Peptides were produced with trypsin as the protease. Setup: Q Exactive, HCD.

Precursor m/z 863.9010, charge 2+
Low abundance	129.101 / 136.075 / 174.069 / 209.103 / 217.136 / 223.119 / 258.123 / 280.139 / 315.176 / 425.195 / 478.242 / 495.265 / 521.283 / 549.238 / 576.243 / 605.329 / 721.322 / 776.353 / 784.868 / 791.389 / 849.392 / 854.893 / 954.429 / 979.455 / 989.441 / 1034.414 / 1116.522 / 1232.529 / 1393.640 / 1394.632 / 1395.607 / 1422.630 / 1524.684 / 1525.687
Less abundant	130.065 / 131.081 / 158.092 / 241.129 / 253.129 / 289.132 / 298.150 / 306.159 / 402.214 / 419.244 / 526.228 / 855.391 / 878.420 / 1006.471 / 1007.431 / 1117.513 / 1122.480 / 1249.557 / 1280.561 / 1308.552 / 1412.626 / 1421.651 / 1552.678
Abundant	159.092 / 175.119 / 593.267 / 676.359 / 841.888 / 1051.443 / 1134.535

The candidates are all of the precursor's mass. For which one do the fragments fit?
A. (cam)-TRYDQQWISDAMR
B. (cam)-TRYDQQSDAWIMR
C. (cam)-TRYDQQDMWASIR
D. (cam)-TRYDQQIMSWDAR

Answer B: (cam)-TRYDQQSDAWIMR. The number of matched b and y ions is 16 for A, 24 for B, 14 for C and 14 for D.

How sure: 85%
Explained peaks:
676.359,y5
593.267,b4
1051.443,b8
175.119,y1
159.092,imm(W)
1134.535,y9
1122.480,b9
298.150,b2-17
1412.626,y11
289.132,y2-17
131.081,a1
1308.552,b10
1117.513,y9-17
878.420,y7
1249.557,y10
306.159,y2
1006.471,y8
855.391,prec-17^2+
158.092,y1-17
1552.678,b12
1421.651,b11
1280.561,a10
419.244,y3
402.214,y3-17
526.228,b8^2+
721.322,b5
776.353,y12-17^2+
605.329,y4
1394.632,y11-18
258.123,int. AW
1116.522,y9-18
136.075,imm(Y)
576.243,b4-17
1393.640,a11
784.868,y12^2+
854.893,prec-18^2+
315.176,b2
849.392,b6
425.195,b6^2+
1525.687,a12 13C
791.389,y6
1524.684,a12
989.441,y8-17
1395.607,y11-17
478.242,b3
1232.529,y10-17
1034.414,b8-17